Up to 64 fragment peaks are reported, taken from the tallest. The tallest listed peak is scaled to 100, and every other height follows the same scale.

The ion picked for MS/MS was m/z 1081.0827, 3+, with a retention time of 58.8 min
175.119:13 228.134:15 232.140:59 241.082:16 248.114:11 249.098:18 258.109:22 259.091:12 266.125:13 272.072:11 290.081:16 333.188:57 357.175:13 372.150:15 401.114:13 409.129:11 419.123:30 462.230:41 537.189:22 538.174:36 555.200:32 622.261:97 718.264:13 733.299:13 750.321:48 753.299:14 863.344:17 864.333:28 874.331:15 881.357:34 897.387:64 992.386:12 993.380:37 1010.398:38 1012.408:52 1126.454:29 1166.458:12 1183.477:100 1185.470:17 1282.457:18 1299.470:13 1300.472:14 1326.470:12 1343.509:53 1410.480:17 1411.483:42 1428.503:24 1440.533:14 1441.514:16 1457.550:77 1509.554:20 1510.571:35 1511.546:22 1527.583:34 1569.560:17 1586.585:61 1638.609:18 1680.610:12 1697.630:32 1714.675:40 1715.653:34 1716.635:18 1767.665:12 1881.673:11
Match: QHC[Carbamidomethyl]EPTQEC[Carbamidomethyl]EEVQENC[Carbamidomethyl]GNDFQC[Carbamidomethyl]ETGR
Confidence: firm
Mods: carbamidomethylation on C3, carbamidomethylation on C9, carbamidomethylation on C16 and carbamidomethylation on C22
Formula: C125H189N41O53S4
Cleavages seen: 21 of 25
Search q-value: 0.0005
From protein: Complement component C9 (C9, Q62930)
Organism: Rattus norvegicus
Order taken from the database: Q1-H2, C3-E4, P5-T6, C9-E10
Fragment ions:
175.119 13 y1
228.134 15 int(VQ)
232.140 59 y2
241.082 16 int(EE-H2O)
248.114 11 b2-H2O
249.098 18 b2-NH3
258.109 22 int(QE)
259.091 12 int(EE)
266.125 13 b2
272.072 11 int(C[Carbamidomethyl]E-H2O)
290.081 16 int(C[Carbamidomethyl]E)
333.188 57 y3
357.175 13 int(EVQ)
372.150 15 int(QEN)
401.114 13 int(EC[Carbamidomethyl]E-H2O)
409.129 11 b3-NH3
419.123 30 int(EC[Carbamidomethyl]E)
462.230 41 y4
537.189 22 b4-H2O
538.174 36 b4-NH3
555.200 32 b4
622.261 97 y5
718.264 13 unknown
733.299 13 y6-NH3
750.321 48 y6
753.299 14 b6
863.344 17 b7-H2O
864.333 28 b7-NH3
874.331 15 unknown
881.357 34 b7
897.387 64 y7
992.386 12 b8-H2O
993.380 37 b8-NH3
1010.398 38 b8
1012.408 52 y8
1126.454 29 y9
1166.458 12 y10-NH3
1183.477 100 y10
1185.470 17 unknown
1282.457 18 b10-NH3
1299.470 13 b10
1300.472 14 b10 M+1
1326.470 12 y11-NH3
1343.509 53 y11
1410.480 17 unknown
1411.483 42 b11-NH3
1428.503 24 b11
1440.533 14 y12-NH3
1441.514 16 unknown
1457.550 77 y12
1509.554 20 unknown
1510.571 35 unknown
1511.546 22 unknown
1527.583 34 b12
1569.560 17 y13-NH3
1586.585 61 y13
1638.609 18 b13-NH3
1680.610 12 unknown
1697.630 32 y14-NH3
1714.675 40 unknown
1715.653 34 unknown
1716.635 18 unknown
1767.665 12 b14-NH3
1881.673 11 unknown

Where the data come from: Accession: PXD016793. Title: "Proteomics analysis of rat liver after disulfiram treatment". Sample origin: Rattus norvegicus. Sample details: strain: Sprague-Dawley; material: liver; treatment: disulfiram; dose: 100 mg/kg body weight; medium: standard diet; time: 12 weeks. Protease for the digest: trypsin. Run on Q Exactive, fragmented with HCD.